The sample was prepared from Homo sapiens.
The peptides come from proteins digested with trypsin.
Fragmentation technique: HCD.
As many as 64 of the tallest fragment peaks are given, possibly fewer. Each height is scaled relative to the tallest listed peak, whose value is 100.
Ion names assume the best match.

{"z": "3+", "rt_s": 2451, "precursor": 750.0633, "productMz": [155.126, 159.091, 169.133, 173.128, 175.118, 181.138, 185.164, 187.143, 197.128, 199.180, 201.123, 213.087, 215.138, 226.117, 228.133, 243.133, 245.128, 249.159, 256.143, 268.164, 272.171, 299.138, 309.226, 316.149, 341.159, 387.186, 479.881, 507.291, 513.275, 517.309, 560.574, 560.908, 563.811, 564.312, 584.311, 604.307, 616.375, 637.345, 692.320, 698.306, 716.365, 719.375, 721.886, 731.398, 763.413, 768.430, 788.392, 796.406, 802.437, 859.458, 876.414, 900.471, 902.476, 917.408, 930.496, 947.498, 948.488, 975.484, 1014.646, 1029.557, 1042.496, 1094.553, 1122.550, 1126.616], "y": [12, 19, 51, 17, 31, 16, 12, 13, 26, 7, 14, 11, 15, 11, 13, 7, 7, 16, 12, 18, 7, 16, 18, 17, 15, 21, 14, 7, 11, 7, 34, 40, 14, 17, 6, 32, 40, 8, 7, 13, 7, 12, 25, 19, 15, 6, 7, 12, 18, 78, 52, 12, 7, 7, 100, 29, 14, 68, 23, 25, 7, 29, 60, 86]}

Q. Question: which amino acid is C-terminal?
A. Arginine, i.e. R.

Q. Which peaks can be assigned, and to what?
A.
169.13  PV-CO internal
175.12  y(1)
187.14  TL-CO internal
197.13  PV internal
215.14  TL internal
228.13  VQ internal
245.13  FP internal
268.16  PVA internal
517.31  y(4)
563.81  y(11)^2
564.31  y(11)^2 13C
604.31  b(5)
616.38  y(5)
637.35  y(12)^2
731.40  y(6)
802.44  y(7)
859.46  y(8)
876.41  b(9)
930.50  y(9)
975.48  b(10)
1029.56  y(10)
1094.55  a(11)
1122.55  b(11)
1126.62  y(11)

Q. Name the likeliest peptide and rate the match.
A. {"(ac)-AFTKNGSGAVFPVAGADVQTLR": 0.99}

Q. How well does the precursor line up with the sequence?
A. A theoretical m/z of 750.0622 puts the error at +1.5 ppm.

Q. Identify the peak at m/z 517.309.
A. mz=517.309; ion=y(4); description=the last 4 residues (QTLR), charge 1+

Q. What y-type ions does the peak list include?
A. y1, y4, y5, y6, y7, y8, y9, y10, y11 and y12.

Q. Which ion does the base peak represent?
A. m/z 930.496 corresponds to y(9), i.e. the last 9 residues (AGADVQTLR), charge 1+.